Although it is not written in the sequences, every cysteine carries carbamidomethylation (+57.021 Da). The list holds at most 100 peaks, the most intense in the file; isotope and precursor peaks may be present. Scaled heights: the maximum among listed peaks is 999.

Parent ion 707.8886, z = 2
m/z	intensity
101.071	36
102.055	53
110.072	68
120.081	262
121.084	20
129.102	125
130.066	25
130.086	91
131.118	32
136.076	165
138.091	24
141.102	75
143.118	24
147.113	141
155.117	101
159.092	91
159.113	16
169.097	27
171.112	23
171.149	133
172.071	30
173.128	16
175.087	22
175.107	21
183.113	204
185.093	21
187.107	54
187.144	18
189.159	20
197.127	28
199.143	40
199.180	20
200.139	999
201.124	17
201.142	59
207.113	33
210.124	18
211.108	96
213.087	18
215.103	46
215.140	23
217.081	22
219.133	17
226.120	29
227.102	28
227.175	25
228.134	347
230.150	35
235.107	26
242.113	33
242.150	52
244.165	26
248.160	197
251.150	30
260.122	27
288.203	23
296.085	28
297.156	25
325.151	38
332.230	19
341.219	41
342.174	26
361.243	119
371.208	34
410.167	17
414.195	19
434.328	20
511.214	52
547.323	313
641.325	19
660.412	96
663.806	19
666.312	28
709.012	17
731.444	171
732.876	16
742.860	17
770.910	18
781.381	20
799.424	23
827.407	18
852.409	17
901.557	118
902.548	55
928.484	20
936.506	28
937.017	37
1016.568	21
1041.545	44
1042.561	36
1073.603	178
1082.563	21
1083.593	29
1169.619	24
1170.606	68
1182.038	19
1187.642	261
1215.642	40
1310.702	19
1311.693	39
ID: NLNGDGLAIWLTK
How sure: confident
Error: +0.7 ppm | Intensity explained: 60% | Bond coverage: 10 of 12 | Protein match: Lectin, mannose-binding 2-like b (lman2lb, Q08C89) | Species: Danio rerio
Assigned peaks: 129.102: y1-H2O+, 130.086: y1-NH3+, 143.118: int. GL-CO, 147.113: y1+, 159.092: W immonium, 171.112: int. GL, 172.071: int. NG, 187.144: int. LT-CO, 197.127: int. LT-H2O, 200.139: a2+, 201.142: a2+ isotope, 210.124: b2-H2O+, 211.108: b2-NH3+, 215.140: int. LT, 228.134: b2+, 230.150: y2-H2O+, 242.150: int. GLA, 248.160: y2+, 325.151: b3-NH3+, 342.174: b3+, 361.243: y3+, 371.208: int. AIW, 547.323: y4+, 660.412: y5+, 666.312: b7-H2O+, 731.444: y6+, 901.557: y8+, 1016.568: y9+, 1073.603: y10+, 1169.619: y11-H2O+, 1170.606: y11-NH3+, 1187.642: y11+

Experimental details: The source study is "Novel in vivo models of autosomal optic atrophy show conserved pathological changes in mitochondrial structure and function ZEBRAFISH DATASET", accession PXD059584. The material is from Danio rerio. Protein digestion was performed with trypsin. Tandem mass spectra were obtained on Q Exactive. Fragments with a clear isotope pattern were recalculated as singly charged ions.